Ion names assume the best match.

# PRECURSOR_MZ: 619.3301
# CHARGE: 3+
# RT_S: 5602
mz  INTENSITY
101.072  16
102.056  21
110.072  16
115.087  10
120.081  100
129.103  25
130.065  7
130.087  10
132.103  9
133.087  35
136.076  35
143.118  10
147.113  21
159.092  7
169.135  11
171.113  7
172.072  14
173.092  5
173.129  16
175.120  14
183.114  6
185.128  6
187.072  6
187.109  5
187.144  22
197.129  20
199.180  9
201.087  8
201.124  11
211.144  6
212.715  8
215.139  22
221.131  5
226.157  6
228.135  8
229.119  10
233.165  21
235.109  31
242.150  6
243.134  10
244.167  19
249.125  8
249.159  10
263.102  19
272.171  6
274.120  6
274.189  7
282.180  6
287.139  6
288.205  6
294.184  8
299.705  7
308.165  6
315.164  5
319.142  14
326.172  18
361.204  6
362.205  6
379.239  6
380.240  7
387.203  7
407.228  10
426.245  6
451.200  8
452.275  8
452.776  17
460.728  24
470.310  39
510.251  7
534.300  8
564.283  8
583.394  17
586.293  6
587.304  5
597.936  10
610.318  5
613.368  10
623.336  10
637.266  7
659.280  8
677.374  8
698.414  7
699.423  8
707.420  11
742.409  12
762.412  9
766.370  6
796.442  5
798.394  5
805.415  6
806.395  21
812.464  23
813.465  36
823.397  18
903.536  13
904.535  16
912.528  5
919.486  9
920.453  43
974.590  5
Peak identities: F immonium (120.081) | y1-H2O (129.103) | y1-NH3 (130.087) | Y immonium (136.076) | y1 (147.113) | a2 (187.144) | b2-H2O (197.129) | b2 (215.139) | y2-H2O (226.157) | y2 (244.167) | internal LFT (362.205) | y3 (407.228) | y9++ (460.728) | y14+++ (510.251) | y7 (766.370) | y8 (823.397) | b8-NH3 (919.486) | y9 (920.453)
Candidate sequences:
- TLLFTFNVPGSGNTYPK, probability 0.99
Mods: none; Bonds covered: 8 of 16; From protein: PAT complex subunit CCDC47 (CCDC47, Q96A33); Residues: 358-374; Organism: Homo sapiens; Precursor neutral mass: 1854.968 Da

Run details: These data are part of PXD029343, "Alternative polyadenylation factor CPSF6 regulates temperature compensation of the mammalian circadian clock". Taxonomy: Homo sapiens. Recorded for this sample: strain: U-2 OS; material: cells. Proteolysis: trypsin. The peptide ions were fragmented by HCD; the mass spectrometer was Q Exactive HF.